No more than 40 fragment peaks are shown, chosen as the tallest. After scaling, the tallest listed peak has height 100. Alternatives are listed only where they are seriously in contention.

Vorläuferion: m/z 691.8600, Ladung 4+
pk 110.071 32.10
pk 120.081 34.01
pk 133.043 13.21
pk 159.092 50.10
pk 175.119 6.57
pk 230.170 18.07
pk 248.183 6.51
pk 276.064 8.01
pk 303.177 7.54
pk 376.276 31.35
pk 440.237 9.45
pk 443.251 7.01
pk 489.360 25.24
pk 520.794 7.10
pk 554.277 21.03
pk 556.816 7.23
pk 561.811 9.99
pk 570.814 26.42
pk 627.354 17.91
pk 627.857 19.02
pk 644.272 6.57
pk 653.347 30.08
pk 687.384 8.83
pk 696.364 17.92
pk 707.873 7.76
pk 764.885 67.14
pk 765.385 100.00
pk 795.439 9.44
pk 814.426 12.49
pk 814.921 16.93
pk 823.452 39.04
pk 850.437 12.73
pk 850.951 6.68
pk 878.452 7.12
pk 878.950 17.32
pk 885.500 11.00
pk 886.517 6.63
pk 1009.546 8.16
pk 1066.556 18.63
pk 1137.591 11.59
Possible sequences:
  (+229.16)-VDRDVAPGTLC(+57.02)DVAGWGIVNHAGR (almost certain)
Mods: a TMT 6/10/11-plex tag on the N-terminus and carbamidomethylation on C11
Formula: C116[13C]4H191N36[15N]O36S
Mass error: +1.1 ppm
Intensity explained: 74%
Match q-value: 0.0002
From protein: Complement factor D (CFD, P00746)
Order not fixed by the main ion series: V1-A6, P7-T9, C11-D12, G17-I18, A22-G23
Ions assigned: b12++ M+1 at 765.385, b12++ at 764.885, Imm-W at 159.092, y8 at 823.452, Imm-H at 110.071, y6 at 653.347, b9++ at 570.814, y5 at 554.277, b10++ M+1 at 627.857, y10 at 1066.556, whole tag at 230.170, b10++ at 627.354, b13++ M+1 at 814.921, Imm-C(cam) at 133.043, b13++ at 814.426, y11 at 1137.591, b6 at 885.500, b9-H2O++ at 561.811, y4 at 440.237, y9 at 1009.546, internal C(+57.02)D at 276.064, y3 at 303.177, b15++ at 878.452, b6++ at 443.251, y1 at 175.119, internal PGTLC(+57.02)D at 644.272

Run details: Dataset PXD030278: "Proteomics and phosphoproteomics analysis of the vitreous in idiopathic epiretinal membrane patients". Source species: Homo sapiens. Sample conditions: material: vitreous humor. For digestion, trypsin was used. For these measurements the instrument was Orbitrap Exploris 480 and fragmentation was done by HCD.